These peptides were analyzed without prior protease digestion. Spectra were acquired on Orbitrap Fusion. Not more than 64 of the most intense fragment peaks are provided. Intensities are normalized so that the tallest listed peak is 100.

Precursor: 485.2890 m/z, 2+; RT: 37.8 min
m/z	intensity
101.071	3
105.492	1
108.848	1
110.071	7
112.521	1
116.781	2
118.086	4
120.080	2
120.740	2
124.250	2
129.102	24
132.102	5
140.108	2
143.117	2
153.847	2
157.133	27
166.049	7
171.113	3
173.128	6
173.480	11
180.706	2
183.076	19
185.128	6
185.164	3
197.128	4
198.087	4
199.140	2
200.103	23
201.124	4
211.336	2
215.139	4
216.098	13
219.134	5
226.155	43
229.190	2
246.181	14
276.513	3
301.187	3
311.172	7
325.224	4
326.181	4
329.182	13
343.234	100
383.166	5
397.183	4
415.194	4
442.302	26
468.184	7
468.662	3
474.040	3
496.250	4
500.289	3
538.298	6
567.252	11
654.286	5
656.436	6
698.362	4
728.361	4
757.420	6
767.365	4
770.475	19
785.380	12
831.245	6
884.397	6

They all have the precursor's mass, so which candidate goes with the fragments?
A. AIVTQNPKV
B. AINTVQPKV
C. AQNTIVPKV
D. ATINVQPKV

C; AQNTIVPKV. How many b and y ions match? 4 for A, 4 for B, 8 for C and 3 for D.

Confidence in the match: almost certain, 99%
Identified fragments: 343.234 [y3]; 442.302 [y4]; 200.103 [b2]; 183.076 [b2-NH3]; 770.475 [y7]; 246.181 [y2]; 329.182 [int. NTI]; 311.172 [int. NTI-H2O]; 656.436 [y6]; 325.224 [y3-H2O]; 397.183 [b4-H2O]; 118.086 [y1]; 415.194 [b4]; 101.071 [imm(Q)]